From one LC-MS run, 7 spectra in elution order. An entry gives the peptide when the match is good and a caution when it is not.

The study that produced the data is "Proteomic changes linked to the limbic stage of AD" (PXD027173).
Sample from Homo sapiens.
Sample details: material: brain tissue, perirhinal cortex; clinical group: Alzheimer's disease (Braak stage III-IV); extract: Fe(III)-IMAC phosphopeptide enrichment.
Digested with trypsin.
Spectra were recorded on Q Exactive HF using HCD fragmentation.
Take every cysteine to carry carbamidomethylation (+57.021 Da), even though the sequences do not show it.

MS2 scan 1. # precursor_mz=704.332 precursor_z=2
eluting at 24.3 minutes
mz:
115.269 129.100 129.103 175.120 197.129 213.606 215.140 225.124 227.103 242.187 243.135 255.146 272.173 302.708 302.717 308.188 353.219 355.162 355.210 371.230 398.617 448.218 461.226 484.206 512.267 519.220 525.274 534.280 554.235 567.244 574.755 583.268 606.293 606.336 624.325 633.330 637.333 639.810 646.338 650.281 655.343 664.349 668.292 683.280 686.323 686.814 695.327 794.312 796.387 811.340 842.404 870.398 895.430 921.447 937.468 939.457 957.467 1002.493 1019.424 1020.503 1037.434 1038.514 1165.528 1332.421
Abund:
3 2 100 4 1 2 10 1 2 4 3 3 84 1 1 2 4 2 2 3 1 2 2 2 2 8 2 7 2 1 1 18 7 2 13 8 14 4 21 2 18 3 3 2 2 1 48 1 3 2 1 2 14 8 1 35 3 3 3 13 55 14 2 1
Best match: ELKPEQETT[Phospho]PR
P(correct): 0.95
Competing matches: nothing close
Backbone bonds with an ion: 8 of 10 | Protein match: Band 4.1-like protein 1 (EPB41L1, Q9H4G0) | Order not shown by the fragments: P4-E5, T8-T9
Peak annotations:
175.120	y1
272.173	y2
554.235	y4
683.280	y5
811.340	y6
1037.434	y8
519.220	y8++
1165.528	y9
583.268	y9++
639.810	y10++
243.135	b2
371.230	b3
255.146	y2-NH3
355.210	y3-H3PO4
794.312	y6-NH3
842.404	y7-H3PO4
939.457	y8-H3PO4
1019.424	y8-H2O
534.280	y9-H3PO4++
574.755	y9-NH3++
225.124	b2-H2O
353.219	b3-H2O
937.468	b8-H2O
1038.514	b9-H3PO4
215.140	a2
655.343	precursor-H3PO4++
695.327	precursor-H2O++
227.103	internal-PE
242.187	internal-LK
355.162	internal-PEQ
484.206	internal-PEQE

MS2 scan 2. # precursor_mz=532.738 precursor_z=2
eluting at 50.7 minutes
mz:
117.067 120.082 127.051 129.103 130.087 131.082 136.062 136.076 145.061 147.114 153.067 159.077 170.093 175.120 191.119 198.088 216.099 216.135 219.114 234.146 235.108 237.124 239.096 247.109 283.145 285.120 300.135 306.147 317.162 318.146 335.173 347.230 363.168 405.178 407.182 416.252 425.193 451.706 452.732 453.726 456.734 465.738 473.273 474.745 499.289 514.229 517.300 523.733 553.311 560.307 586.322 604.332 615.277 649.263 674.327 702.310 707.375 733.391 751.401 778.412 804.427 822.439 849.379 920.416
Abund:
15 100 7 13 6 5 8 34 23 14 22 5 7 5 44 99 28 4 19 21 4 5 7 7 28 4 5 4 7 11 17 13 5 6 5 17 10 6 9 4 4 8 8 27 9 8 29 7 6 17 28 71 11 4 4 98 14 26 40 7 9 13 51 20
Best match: GSAFSTS[Phospho]ISK
P(correct): 0.98
Competing matches: nothing close
Backbone bonds with an ion: 8 of 9 | Protein match: Phenylalanine--tRNA ligase alpha subunit (FARSA, Q9Y285) | Order not shown by the fragments: G1-S2
Peak annotations:
147.114	y1
234.146	y2
347.230	y3
514.229	y4
615.277	y5
702.310	y6
849.379	y7
425.193	y7++
920.416	y8
145.061	b2
216.099	b3
363.168	b4
129.103	y1-H2O
130.087	y1-NH3
216.135	y2-H2O
416.252	y4-H3PO4
517.300	y5-H3PO4
604.332	y6-H3PO4
751.401	y7-H3PO4
822.439	y8-H3PO4
451.706	y8-H2O++
127.051	b2-H2O
198.088	b3-H2O
117.067	a2
335.173	a4
523.733	precursor-H2O++
131.082	internal-SA-CO
159.077	internal-SA
191.119	internal-AF-CO
219.114	internal-AF
235.108	internal-FS
306.147	internal-SAF
120.082	imm F

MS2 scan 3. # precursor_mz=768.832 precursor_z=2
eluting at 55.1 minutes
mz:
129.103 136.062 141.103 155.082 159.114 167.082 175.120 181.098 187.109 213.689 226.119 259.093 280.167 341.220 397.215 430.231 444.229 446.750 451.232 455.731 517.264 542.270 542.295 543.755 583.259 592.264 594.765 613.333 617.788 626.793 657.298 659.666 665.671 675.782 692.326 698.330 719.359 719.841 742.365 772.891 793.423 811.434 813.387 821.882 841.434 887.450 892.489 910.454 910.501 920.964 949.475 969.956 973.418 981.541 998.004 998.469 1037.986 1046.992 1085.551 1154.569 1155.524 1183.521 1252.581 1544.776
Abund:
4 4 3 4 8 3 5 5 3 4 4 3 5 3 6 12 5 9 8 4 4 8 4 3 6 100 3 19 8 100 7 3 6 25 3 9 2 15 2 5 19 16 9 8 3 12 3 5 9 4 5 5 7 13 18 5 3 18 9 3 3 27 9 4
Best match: SVPS[Phospho]LCGVDHTER
P(correct): 0.99
Competing matches: nothing close
Backbone bonds with an ion: 7 of 12 | Protein match: Protein kinase C gamma type (PRKCG, P05129) | Order not shown by the fragments: S1-V2, P3-S4, G7-V8, H10-E12
Peak annotations:
175.120	y1
542.270	y4
657.298	y5
813.387	y7
973.418	y8
543.755	y9++
675.782	y11++
187.109	b2
1155.524	y10-H3PO4
1252.581	y11-H3PO4
626.793	y11-H3PO4++
159.114	a2
719.841	precursor-H3PO4++

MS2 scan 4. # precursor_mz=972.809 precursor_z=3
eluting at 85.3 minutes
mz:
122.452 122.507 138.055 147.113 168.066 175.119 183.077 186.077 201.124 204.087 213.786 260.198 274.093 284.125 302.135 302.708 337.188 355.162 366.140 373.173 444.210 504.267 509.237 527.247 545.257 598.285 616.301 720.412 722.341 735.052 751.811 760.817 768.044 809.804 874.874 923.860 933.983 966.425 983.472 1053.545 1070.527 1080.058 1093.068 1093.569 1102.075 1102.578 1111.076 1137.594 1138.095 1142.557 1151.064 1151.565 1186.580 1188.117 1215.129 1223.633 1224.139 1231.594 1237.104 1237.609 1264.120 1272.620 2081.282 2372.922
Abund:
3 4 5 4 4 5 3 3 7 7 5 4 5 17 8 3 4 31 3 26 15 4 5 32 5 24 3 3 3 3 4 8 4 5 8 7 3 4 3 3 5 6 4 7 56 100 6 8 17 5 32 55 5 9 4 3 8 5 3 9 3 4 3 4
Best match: [Acetyl]-SATAATAPPAAPAGEGGPPAPPPNLTS[Phospho]NRR
P(correct): 0.60
Competing matches: [Acetyl]-SATAATAPPAAPAGEGGPPAPPPNLT[Phospho]SNRR, probability 0.30
Same sequence; the site is what is uncertain.
Protein match: Vesicle-associated membrane protein 2 (VAMP2, P63027)
Peak annotations for the leading candidate:
175.119	y1
1231.594	y10
1151.064	y23++
1186.580	y24++
1237.104	y25++
1272.620	y26++
302.135	b3
373.173	b4
444.210	b5
545.257	b6
616.301	b7
933.983	y19-H3PO4++
1053.545	y22-H3PO4++
1102.075	y23-H3PO4++
1142.557	y23-NH3++
1137.594	y24-H3PO4++
1188.117	y25-H3PO4++
1223.633	y26-H3PO4++
1264.120	y26-NH3++
183.077	b2-H2O
284.125	b3-H2O
355.162	b4-H2O
527.247	b6-H2O
598.285	b7-H2O
337.188	internal-APPA
1102.578	y23-H3PO4++ isotope
1138.095	y24-H3PO4++ isotope
1151.565	y23++ isotope
1224.139	y26-H3PO4++ isotope
1237.609	y25++ isotope

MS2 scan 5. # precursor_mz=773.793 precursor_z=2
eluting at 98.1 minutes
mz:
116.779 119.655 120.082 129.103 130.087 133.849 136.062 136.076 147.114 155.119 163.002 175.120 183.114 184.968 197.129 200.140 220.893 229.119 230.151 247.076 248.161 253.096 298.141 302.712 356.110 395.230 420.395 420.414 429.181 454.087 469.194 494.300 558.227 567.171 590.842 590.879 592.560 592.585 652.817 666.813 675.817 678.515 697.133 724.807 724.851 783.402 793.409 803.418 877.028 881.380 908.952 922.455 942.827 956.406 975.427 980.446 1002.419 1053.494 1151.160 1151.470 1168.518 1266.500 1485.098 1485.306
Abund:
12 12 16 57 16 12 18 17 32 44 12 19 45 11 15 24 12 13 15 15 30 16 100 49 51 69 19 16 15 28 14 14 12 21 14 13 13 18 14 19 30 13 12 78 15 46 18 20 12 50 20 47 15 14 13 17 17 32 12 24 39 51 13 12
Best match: T[Phospho]VDMES[Phospho]TEVFTK
P(correct): 0.60
Competing matches: T[Phospho]VDMEST[Phospho]EVFTK, probability 0.35
Same sequence; the site is what is uncertain.
Protein match: Alpha-S2-casein (CSN1S2, P02663)
Peak annotations for the leading candidate:
147.114	y1
248.161	y2
395.230	y3
494.300	y4
1151.470	y9
1266.500	y10
129.103	y1-H2O
130.087	y1-NH3
230.151	y2-H2O
793.409	y7-H3PO4
922.455	y8-H3PO4
1002.419	y8-H2O
1053.494	y9-H3PO4
1168.518	y10-H3PO4
183.114	b2-H3PO4
298.141	b3-H3PO4
429.181	b4-H3PO4
558.227	b5-H3PO4
253.096	a2
724.807	precursor-H3PO4++
229.119	internal-EV
247.076	internal-DM
120.082	imm F

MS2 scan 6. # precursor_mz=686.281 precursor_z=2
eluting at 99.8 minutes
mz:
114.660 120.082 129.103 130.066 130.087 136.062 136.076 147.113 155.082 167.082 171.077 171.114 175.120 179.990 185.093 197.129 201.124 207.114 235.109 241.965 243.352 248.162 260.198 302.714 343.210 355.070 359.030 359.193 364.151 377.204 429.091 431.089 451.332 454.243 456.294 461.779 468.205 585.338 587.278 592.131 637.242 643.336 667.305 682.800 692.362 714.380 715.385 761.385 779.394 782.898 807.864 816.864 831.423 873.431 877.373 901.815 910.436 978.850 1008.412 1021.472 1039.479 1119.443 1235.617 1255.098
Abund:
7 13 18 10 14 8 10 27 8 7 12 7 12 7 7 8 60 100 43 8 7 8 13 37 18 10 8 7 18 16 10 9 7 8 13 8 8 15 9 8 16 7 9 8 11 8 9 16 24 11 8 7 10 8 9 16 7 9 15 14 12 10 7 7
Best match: SFEMSS[Phospho]FVETK
P(correct): 0.90
Competing matches: SFEMS[Phospho]SFVETK, probability 0.10
Same sequence; the site is what is uncertain.
Backbone bonds with an ion: 6 of 10 | Protein match: 1-phosphatidylinositol 4,5-bisphosphate phosphodiesterase beta-1 (PLCB1, Q9NQ66) | Order not shown by the fragments: S1-F2, S5-V8
Peak annotations for the leading candidate:
147.113	y1
248.162	y2
377.204	y3
877.373	y7
1008.412	y8
235.109	b2
364.151	b3
129.103	y1-H2O
130.087	y1-NH3
359.193	y3-H2O
692.362	y6-H3PO4
779.394	y7-H3PO4
910.436	y8-H3PO4
1039.479	y9-H3PO4
1119.443	y9-H2O
207.114	a2
120.082	imm F

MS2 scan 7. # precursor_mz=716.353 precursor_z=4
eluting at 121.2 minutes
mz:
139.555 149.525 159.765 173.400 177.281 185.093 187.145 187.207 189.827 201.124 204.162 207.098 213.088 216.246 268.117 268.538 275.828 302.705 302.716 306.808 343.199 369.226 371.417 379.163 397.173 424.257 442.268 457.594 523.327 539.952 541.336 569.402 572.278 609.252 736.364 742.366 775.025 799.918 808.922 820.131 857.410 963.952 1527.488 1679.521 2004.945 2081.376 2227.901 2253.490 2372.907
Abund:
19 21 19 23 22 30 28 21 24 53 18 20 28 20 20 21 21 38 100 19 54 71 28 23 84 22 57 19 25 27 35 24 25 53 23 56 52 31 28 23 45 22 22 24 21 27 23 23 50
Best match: TLQVVPPSDPDPLLAS[Phospho]WHGGTGTSPPR
P(correct): 0.35
Competing matches: TLQVVPPSDPDPLLASWHGGTGTS[Phospho]PPR, probability 0.15; TLQVVPPSDPDPLLASWHGGT[Phospho]GTSPPR, probability 0.05
Same sequence; the site is what is uncertain.
Peak annotations for the leading candidate:
369.226	y3
857.410	y16++
343.199	b3
442.268	b4
541.336	b5
424.257	b4-H2O
523.327	b5-H2O
187.145	a2
397.173	internal-PPSD
609.252	internal-PPSDPD